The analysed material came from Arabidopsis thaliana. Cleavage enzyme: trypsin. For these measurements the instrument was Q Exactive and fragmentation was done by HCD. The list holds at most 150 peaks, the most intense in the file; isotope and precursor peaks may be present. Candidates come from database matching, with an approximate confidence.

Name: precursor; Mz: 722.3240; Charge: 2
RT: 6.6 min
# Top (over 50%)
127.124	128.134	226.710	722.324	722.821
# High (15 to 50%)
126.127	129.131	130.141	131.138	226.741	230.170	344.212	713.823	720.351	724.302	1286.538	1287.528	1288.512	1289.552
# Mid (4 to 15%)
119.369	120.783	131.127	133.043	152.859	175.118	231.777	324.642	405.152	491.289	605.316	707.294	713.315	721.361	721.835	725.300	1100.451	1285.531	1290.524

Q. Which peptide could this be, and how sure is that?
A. [TMT6plex]-NFNDQSSC[Carbamidomethyl]SR
Confidence: 99%
Not ruled out: none

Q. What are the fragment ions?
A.
reporter	126.127
reporter	127.124
reporter	128.134
reporter	129.131
reporter	130.141
reporter	131.138
imm. C(cam)	133.043
y1	175.118
cleaved tag	230.170
b1	344.212
y3-17	405.152
b2	491.289
b3	605.316
p-18^2	713.315
p-17^2	713.823
b4	720.351
b4 isotope	721.361
p^2	722.324
p^2 isotope	722.821
y6	724.302
y6 isotope	725.300
y9	1100.451

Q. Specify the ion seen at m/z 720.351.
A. The peak at m/z 720.351 is assigned to b4, which represents the first 4 residues (NFND), charge 1+.

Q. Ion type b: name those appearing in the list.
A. b1, b2, b3 and b4.

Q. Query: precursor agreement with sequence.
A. Calc. m/z 722.3278, error -5.3 ppm.

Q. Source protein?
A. Xyloglucan endotransglucosylase/hydrolase protein 14 (XTH14, Q9ZSU4), residues 220 to 229.